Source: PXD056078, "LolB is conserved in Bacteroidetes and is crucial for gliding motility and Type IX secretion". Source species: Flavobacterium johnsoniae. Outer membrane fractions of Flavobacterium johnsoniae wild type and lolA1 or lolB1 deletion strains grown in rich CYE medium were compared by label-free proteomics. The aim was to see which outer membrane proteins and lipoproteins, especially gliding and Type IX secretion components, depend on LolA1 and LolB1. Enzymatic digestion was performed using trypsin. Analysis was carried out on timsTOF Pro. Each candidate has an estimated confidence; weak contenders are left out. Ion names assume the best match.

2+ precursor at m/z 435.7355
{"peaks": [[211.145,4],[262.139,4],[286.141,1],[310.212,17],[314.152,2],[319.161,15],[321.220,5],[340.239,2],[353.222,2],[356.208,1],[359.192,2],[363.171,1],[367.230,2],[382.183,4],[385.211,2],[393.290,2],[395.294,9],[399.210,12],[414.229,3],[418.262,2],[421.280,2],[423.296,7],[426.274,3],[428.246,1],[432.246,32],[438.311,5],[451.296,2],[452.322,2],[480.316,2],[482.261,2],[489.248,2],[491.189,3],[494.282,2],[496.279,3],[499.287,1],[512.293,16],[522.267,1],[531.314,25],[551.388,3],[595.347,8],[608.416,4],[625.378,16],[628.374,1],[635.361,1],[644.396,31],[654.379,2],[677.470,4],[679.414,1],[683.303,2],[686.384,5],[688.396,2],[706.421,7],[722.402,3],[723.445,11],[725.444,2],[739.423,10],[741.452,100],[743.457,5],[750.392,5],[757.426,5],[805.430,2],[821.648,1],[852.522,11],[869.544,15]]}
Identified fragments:
382.183	y3-17
399.210	y3
494.282	y4-18
512.293	y4
625.378	y5
722.402	y6-17
739.423	y6
Match: MNIISHR (90%)
PTMs: none | Molecular formula: C36H63N13O10S | Calculated mass: 869.4542 Da | Matched intensity: 14% | Backbone bonds with an ion: 4 of 6 | Taxon: Flavobacterium johnsoniae | Measured neutral mass: 869.456 Da | Order not shown by the fragments: S5-R7
Likely interfering peptide: KPLVIGDK, 2+, precursor 435.28. Ions: y2 262.139, y3 319.161, y4 432.246, b4 438.311, y5 531.314, b5 551.388, b6 608.416, y6 644.396, b7 723.445, y7 741.452